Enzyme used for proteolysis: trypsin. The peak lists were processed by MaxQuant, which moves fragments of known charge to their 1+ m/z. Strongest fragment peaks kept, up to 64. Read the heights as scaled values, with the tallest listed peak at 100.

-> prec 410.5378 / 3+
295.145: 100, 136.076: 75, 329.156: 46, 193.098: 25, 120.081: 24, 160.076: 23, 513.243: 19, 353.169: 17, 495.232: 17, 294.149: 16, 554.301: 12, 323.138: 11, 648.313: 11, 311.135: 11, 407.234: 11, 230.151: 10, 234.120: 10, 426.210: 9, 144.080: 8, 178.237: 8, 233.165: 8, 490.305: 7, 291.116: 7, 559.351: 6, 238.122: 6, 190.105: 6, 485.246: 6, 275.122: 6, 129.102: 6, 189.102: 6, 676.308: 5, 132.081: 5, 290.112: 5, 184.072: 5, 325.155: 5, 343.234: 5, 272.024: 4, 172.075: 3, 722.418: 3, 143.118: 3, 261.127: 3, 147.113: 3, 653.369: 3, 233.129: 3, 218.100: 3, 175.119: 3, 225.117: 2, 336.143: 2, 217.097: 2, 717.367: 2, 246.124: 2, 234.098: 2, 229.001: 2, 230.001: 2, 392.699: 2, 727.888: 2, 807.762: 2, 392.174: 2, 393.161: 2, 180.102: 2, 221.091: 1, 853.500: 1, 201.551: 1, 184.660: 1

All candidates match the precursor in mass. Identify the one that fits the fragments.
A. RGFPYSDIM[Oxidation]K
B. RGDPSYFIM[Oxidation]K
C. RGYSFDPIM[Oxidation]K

B - RGDPSYFIM[Oxidation]K. Ion types: b and y; matched: 3 for A, 9 for B and 4 for C.

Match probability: 0.99
Annotated peaks: 147.113 -> y1, 294.149 -> y2, 407.234 -> y3, 554.301 -> y4, 717.367 -> y5, 329.156 -> b3, 426.210 -> b4, 513.243 -> b5, 676.308 -> b6, 129.102 -> y1-H2O, 230.151 -> y2-CH4SO, 343.234 -> y3-CH4SO, 490.305 -> y4-CH4SO, 653.369 -> y5-CH4SO, 495.232 -> b5-H2O, 485.246 -> a5, 648.313 -> a6, 120.081 -> imm F, 136.076 -> imm Y